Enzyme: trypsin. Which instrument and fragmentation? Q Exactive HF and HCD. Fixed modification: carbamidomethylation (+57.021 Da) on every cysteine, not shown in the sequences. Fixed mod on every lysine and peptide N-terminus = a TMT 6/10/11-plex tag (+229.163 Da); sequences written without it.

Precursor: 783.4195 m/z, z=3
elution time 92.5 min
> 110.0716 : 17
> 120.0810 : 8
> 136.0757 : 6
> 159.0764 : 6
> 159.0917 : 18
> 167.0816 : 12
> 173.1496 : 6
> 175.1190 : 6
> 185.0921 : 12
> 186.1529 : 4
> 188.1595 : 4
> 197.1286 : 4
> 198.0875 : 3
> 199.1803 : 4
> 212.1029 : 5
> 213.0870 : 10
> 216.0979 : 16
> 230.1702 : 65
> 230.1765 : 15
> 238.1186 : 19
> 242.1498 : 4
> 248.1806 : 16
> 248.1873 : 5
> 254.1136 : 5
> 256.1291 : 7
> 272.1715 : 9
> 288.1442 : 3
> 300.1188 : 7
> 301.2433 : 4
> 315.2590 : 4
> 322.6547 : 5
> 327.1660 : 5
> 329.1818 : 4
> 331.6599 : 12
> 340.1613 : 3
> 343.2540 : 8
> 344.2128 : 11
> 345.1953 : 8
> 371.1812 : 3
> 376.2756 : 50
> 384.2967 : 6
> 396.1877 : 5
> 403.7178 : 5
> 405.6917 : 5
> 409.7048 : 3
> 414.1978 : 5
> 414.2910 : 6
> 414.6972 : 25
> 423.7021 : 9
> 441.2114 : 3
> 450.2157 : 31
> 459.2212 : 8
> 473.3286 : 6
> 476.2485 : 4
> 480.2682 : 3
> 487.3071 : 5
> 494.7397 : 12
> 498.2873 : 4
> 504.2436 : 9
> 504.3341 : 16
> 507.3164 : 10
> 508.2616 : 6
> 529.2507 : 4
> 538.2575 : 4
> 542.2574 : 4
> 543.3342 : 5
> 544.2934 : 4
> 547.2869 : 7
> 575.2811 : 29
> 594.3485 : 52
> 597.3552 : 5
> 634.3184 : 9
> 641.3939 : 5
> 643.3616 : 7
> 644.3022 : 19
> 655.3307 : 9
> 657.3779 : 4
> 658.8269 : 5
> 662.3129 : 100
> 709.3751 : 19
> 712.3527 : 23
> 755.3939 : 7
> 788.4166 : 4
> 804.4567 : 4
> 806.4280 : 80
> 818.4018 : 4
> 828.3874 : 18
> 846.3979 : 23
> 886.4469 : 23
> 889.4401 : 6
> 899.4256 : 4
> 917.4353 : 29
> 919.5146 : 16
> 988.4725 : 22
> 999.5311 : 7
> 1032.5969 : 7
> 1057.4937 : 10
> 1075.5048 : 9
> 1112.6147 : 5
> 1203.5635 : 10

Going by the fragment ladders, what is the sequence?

The precursor, m/z 783.4195 with charge state 3+, has neutral mass 2347.237 Da.

y series | from C-terminus | start H2O + H+ (19.018):
y1 376.2756: +357.2578 = K(+229.16)
y2 507.3164: +131.0408 = M
y3 594.3485: +87.0321 = S
y4 709.3751: +115.0266 = D
y5 806.4280: +97.0529 = P
y6 919.5146: +113.0866 = L/I
y7 1032.5969: +113.0823 = L/I
End of the y ladder to MH+: 1315.65 = unidentified residues

b series, read from the N-terminus, beginning at a proton (1.007):
b1 344.2128: +343.2055 = N with the terminal +229.16
b2 504.2436: +160.0308 = C(+57.02)
b3 575.2811: +71.0375 = A
b4 662.3129: +87.0318 = S
b6 846.3979: +184.0850 = maybe P + S; order not shown
b7 917.4353: +71.0374 = A
b8 988.4725: +71.0372 = A
b9 1075.5048: +87.0323 = S
b10 1203.5635: +128.0587 = Q

Joining the ladders at b 1203.5635 and y 1032.5969: 113.09 = L/I

That gives NCAS(184.0850 Da)AASQLLLPDSMK; these steps do not settle the rest. L stands for leucine or isoleucine, which have the same mass.

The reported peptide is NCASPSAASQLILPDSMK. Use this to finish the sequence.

PS accounts for the 184.0850 gap (calc. 184.085).
Whole peptide: calculated 2347.228 Da, measured 2347.237.

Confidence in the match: 0.99
Annotated peaks: 662.3129 = b4, 806.4280 = y5, 230.1702 = intact tag, 594.3485 = y3, 376.2756 = y1, 917.4353 = b7, 575.2811 = b3, 846.3979 = b6, 988.4725 = b8, 238.1186 = int ASP-H2O, 644.3022 = b4-H2O, 709.3751 = y4, 828.3874 = b6-H2O, 216.0979 = int SQ, 919.5146 = y6, 167.0816 = int SP-H2O, 185.0921 = int SP, 344.2128 = b1, 213.0870 = int PD, 1057.4937 = b9-H2O, 1203.5635 = b10, 507.3164 = y2, 504.2436 = b2, 1075.5048 = b9, 634.3184 = a4, 1032.5969 = y7, 547.2869 = a3, 256.1291 = int ASP, 300.1188 = int PDS, 889.4401 = a7, 159.0764 = int AS, 327.1660 = int PSAA, 414.1978 = int PSAAS, 403.7178 = y5++, 329.1818 = int SQL, 899.4256 = b7-H2O, 542.2574 = int PSAASQ, 476.2485 = a2, 242.1498 = int QL, 788.4166 = y5-H2O, 818.4018 = a6, 198.0875 = int SQ-H2O